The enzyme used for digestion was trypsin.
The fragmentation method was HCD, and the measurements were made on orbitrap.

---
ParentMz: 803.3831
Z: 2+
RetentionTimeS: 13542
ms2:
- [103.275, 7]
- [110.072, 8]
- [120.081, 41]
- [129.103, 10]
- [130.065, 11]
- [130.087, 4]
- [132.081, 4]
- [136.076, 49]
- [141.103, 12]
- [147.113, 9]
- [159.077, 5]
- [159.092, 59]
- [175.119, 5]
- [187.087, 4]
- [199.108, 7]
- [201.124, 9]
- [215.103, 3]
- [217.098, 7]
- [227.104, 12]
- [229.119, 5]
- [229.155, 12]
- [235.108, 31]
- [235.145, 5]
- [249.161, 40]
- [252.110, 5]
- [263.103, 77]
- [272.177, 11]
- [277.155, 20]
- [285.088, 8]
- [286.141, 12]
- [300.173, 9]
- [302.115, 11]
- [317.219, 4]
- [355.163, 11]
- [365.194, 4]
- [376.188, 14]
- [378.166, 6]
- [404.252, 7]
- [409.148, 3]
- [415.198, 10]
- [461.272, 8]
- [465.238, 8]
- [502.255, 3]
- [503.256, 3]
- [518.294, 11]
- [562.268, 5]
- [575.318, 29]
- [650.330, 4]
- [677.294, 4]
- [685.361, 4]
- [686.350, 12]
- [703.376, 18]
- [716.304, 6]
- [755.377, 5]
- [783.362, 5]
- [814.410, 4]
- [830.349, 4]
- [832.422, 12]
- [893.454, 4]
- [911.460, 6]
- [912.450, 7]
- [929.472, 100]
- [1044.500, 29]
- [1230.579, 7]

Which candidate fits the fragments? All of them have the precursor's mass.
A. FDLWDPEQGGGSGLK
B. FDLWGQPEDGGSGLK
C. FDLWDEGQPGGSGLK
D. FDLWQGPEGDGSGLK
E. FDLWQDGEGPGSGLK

Answer: A

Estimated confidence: very strong
Ion assignments: 147.113 = y1; 317.219 = y3; 404.252 = y4; 461.272 = y5; 518.294 = y6; 575.318 = y7; 703.376 = y8; 832.422 = y9; 929.472 = y10; 465.238 = y10²⁺; 1044.500 = y11; 1230.579 = y12; 263.103 = b2; 376.188 = b3; 562.268 = b4; 677.294 = b5; 129.103 = y1-H2O; 130.087 = y1-NH3; 685.361 = y8-H2O; 686.350 = y8-NH3; 814.410 = y9-H2O; 911.460 = y10-H2O; 912.450 = y10-NH3; 235.108 = a2; 199.108 = internal PE-CO; 201.124 = internal DL-CO; 227.104 = internal PE; 229.119 = internal DL; 272.177 = internal LW-CO; 300.173 = internal LW; 302.115 = internal WD; 355.163 = internal PEQ; 415.198 = internal DLW; 120.081 = F immonium; 159.092 = W immonium